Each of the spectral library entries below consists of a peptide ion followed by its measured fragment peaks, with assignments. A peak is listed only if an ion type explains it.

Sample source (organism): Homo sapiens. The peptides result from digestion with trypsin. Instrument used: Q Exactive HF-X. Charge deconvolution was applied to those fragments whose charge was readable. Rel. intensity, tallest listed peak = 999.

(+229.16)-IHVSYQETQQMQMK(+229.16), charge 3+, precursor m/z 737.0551
    101.071 | 390 = imm. Q
    102.055 | 148 = imm. E
    110.071 | 219 = imm. H
    136.076 | 248 = imm. Y
    230.170 | 999 = tag ion
    315.259 | 193 = a1
    376.276 | 991 = y1
    480.313 | 719 = b2
    507.317 | 752 = y2
    579.382 | 459 = b3
    618.348 | 311 = y3-17
    635.375 | 611 = y3
    648.404 | 338 = b4-18
    666.414 | 839 = b4
    766.416 | 622 = y4
    801.483 | 270 = a5
    811.467 | 359 = b5-18
    829.478 | 517 = b5
    877.449 | 165 = y5-17
    894.471 | 226 = y5
    929.542 | 178 = a6
    957.537 | 896 = b6
    1086.579 | 686 = b7
    1169.615 | 426 = b8-18
    1187.633 | 196 = b8
Est. probability: 0.99

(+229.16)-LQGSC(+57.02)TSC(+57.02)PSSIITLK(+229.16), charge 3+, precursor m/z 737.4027
    133.043 | 351 = imm. C(cam)
    157.097 | 93 = int. PS-28
    167.081 | 100 = int. PS-18
    173.128 | 48 = int. SI-28
    185.092 | 95 = int. PS
    187.144 | 57 = int. IT-28
    201.123 | 41 = int. SI
    215.139 | 52 = int. IT
    230.170 | 422 = tag ion
    248.070 | 40 = int. SC(+57.02)
    254.113 | 331 = int. PSS-18
    272.124 | 104 = int. PSS
    343.254 | 112 = b1
    345.122 | 36 = int. SC(+57.02)P
    376.275 | 867 = y1
    471.312 | 151 = b2
    489.359 | 538 = y2
    528.334 | 92 = b3
    590.407 | 999 = y3
    597.355 | 85 = b4-18
    615.366 | 294 = b4
    703.491 | 752 = y4
    747.403 | 63 = a5
    757.385 | 94 = b5-18
    775.396 | 239 = b5
    816.576 | 113 = y5
    848.449 | 55 = a6
    876.444 | 302 = b6
    903.607 | 110 = y6
    935.482 | 78 = a7
    945.465 | 373 = b7-18
    963.476 | 333 = b7
    990.638 | 58 = y7
    1087.691 | 163 = y8
    1095.511 | 304 = a8
    1105.496 | 140 = b8-18
    1123.506 | 570 = b8
    1376.612 | 122 = b11-18
    1394.620 | 43 = b11
Est. probability: 0.99